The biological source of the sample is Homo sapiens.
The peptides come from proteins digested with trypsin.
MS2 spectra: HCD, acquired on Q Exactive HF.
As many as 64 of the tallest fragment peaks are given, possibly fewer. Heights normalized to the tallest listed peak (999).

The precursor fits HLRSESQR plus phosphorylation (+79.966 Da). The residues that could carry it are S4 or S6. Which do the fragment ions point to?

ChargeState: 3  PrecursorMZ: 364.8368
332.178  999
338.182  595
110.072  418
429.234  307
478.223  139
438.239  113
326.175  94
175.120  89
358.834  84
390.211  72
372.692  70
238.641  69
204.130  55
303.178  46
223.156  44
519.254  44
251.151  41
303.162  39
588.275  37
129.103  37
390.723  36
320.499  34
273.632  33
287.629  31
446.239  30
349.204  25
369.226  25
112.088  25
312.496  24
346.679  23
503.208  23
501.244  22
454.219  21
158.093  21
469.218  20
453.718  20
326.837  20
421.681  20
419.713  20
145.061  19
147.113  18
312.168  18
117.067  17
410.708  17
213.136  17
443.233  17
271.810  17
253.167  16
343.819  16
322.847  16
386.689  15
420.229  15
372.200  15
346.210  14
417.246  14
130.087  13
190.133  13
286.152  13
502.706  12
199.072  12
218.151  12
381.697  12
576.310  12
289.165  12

The peptide is HLRS[+79.9663]ESQR; the site is S4. The modification must be on S4, not on S6, to fit b4²⁺ at 287.629, y3 at 390.211 and y4 at 519.254.

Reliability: high
Peaks accounted for:
110.072 → imm(H)
112.088 → imm(R-NH3)
158.093 → y1-NH3
175.120 → y1
204.130 → b3²⁺
223.156 → a2
238.641 → b4-H3PO4²⁺
251.151 → b2
286.152 → y2-NH3
287.629 → b4²⁺
303.162 → b5-H3PO4²⁺
303.178 → y2
332.178 → precursor-H3PO4³⁺
346.679 → b6-H3PO4²⁺
358.834 → precursor-H2O³⁺
372.200 → y3-H2O
372.692 → y6-H3PO4²⁺
390.211 → y3
410.708 → b7-H3PO4²⁺
421.681 → y6²⁺
429.234 → y7-H3PO4²⁺
469.218 → y7-H2O²⁺
478.223 → y7²⁺
501.244 → y4-H2O
519.254 → y4
588.275 → y5-H3PO4